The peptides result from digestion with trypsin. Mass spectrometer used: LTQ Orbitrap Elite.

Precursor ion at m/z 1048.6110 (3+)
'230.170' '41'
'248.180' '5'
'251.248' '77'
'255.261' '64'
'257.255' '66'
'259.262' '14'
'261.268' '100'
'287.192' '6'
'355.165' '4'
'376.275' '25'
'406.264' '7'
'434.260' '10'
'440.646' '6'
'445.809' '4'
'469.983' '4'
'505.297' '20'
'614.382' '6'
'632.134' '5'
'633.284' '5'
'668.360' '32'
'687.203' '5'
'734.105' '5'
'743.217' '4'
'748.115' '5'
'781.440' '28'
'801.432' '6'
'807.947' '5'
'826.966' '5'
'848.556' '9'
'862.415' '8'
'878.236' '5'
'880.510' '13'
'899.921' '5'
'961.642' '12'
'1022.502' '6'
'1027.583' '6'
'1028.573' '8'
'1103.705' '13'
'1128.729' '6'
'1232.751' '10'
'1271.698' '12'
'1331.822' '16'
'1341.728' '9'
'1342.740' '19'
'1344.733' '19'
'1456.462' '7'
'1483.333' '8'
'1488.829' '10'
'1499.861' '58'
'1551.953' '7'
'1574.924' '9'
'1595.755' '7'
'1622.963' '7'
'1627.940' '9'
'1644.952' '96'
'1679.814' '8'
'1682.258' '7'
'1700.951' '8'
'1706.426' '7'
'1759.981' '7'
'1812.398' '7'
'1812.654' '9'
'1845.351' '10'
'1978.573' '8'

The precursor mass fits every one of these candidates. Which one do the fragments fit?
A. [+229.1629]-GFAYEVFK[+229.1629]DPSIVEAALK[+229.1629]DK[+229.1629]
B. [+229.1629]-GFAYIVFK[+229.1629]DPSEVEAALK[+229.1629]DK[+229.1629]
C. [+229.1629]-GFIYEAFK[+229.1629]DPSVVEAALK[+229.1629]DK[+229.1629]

Choice B ([+229.1629]-GFAYIVFK[+229.1629]DPSEVEAALK[+229.1629]DK[+229.1629]).

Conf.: secure, 99%
Fragment matches:
  230.170 intact tag
  287.192 b1+
  376.275 y1+
  406.264 a2+
  434.260 b2+
  505.297 b3+
  668.360 b4+
  781.440 b5+
  848.556 y3+
  880.510 b6+
  961.642 y4+
  1027.583 b7+
  1103.705 y6+
  1232.751 y7+
  1331.822 y8+
  1499.861 b9+
  1627.940 y11-NH3+
  1644.952 y11+
  1759.981 y12+